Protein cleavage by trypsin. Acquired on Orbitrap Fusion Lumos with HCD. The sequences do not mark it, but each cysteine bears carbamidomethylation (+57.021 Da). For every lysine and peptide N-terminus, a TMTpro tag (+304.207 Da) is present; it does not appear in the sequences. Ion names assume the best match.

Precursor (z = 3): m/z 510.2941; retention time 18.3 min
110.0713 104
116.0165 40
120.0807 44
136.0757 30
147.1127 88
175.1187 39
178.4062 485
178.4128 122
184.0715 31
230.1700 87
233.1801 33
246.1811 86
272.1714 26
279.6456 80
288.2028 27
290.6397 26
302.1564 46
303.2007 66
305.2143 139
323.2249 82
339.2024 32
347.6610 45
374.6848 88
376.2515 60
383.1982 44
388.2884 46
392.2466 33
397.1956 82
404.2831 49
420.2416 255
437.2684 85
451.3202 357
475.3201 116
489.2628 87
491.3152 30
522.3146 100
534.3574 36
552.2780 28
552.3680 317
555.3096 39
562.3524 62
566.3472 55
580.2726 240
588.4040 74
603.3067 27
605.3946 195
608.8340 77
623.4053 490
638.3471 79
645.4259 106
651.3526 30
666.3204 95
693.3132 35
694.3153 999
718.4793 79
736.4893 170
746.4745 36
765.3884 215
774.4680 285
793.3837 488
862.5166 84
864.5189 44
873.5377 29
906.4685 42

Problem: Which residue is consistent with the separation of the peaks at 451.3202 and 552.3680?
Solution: The separation is 101.0478, consistent with threonine (T) at residue mass 101.0477.

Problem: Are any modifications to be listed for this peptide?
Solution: Negative.

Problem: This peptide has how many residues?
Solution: Its length is 8 residues.

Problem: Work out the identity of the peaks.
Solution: 303.2007 y3-H2O++, 305.2143 tag ion, 392.2466 a1, 420.2416 b1, 451.3202 y1, 534.3574 y2-H2O, 552.2780 a2, 552.3680 y2, 580.2726 b2, 605.3946 y3-H2O, 623.4053 y3, 666.3204 a3, 694.3153 b3, 718.4793 y4-H2O, 736.4893 y4, 765.3884 a4, 793.3837 b4, 906.4685 b5

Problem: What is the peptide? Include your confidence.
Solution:
#1 DCNVIATK: near certain, 99%

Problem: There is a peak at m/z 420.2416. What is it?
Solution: The peak at m/z 420.2416 is b1: the first residue (D), charge 1+.